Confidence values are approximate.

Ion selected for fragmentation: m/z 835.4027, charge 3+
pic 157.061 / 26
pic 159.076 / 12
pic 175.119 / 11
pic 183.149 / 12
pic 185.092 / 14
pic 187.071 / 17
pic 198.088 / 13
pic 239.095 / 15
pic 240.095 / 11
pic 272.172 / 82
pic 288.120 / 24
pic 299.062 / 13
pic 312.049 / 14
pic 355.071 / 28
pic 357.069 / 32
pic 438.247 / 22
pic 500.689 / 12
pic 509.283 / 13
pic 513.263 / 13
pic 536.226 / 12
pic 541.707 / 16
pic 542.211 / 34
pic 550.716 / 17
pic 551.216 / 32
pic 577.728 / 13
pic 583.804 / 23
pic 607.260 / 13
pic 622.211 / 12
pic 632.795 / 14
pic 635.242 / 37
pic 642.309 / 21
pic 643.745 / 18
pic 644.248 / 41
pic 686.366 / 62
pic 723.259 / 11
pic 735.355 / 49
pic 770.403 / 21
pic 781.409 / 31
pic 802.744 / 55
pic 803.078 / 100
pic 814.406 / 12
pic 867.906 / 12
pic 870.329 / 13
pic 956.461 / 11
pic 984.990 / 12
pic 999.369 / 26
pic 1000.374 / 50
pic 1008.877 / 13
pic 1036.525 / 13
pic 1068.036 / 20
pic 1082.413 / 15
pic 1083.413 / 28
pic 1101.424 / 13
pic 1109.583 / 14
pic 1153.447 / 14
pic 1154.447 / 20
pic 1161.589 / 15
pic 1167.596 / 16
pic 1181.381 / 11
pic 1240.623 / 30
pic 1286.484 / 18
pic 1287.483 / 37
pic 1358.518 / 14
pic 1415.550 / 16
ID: SPSLQEKPIEMPLDM(ox)GKAPS(ph)PR (prob. 0.99)
Molecular formula: C104H175N28O37PS2
Theoretical neutral mass: 2503.1852 Da
Intensity explained: 39%
Bond coverage: 11 of 21
Neutral mass: 2503.186 Da
Order not fixed by the main ion series: S1-P2, S3-Q5, P8-E10, P12-G16, P19-S20
Fragment assignments:
175.119  y1
272.172  y2
536.226  y4
607.260  y5
735.355  y6
632.795  y11^2
867.906  y15^2
185.092  b2
513.263  b5
642.309  b6
770.403  b7
1109.583  b10
1240.623  b11
984.990  b18^2
438.247  y4-H3PO4
509.283  y5-H3PO4
956.461  y9-H3PO4
583.804  y11-H3PO4^2
1068.036  b20-H3PO4^2
802.744  p-H3PO4^3
803.078  p-H3PO4^3 13C

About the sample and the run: The study's record names Saccharomyces cerevisiae and Homo sapiens. The sample: extract: phosphopeptides (Fe(III)-IMAC enrichment). The mass spectrometer was Orbitrap Fusion Lumos.